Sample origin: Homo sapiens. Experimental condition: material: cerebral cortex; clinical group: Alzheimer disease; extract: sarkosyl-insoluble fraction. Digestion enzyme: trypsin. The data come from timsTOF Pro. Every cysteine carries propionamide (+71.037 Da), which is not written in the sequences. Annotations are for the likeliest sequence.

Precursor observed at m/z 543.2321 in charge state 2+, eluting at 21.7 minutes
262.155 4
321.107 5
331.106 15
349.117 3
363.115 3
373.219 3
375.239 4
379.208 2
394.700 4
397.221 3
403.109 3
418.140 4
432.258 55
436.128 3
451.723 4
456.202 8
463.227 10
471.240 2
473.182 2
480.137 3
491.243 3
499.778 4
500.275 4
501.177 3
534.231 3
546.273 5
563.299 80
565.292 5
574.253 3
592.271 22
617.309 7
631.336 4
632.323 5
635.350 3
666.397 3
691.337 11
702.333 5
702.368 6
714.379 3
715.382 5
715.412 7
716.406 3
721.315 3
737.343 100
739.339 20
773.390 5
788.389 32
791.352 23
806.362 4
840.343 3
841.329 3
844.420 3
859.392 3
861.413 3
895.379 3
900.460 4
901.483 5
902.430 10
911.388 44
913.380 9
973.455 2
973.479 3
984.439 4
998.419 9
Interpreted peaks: 262.155 y(2), 375.239 y(3), 432.258 y(4), 563.299 y(5), 737.343 y(6), 911.388 y(7), 456.202 y(7)(2+), 998.419 y(8), 349.117 b(3), 546.273 y(5)-NH3, 331.106 b(3)-H2O, 534.231 precursor-H2O(2+), 363.115 int CMG
Best hit: SSCCMGLSR - 99%
Elemental formula: C40H72N14O15S3; Precursor mass error: +3.0 ppm; Explained intensity: 53%; Cleavages seen: 7 of 8; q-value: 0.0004; Neutral mass: 1084.450 Da; Stretches of unproven order: S8-R9
Probable second peptide in the scan: IANPVEGSSGR [z=2] - 463.227 y(5), 592.271 y(6), 691.337 y(7), 788.389 y(8), 902.430 y(9), 973.479 y(10)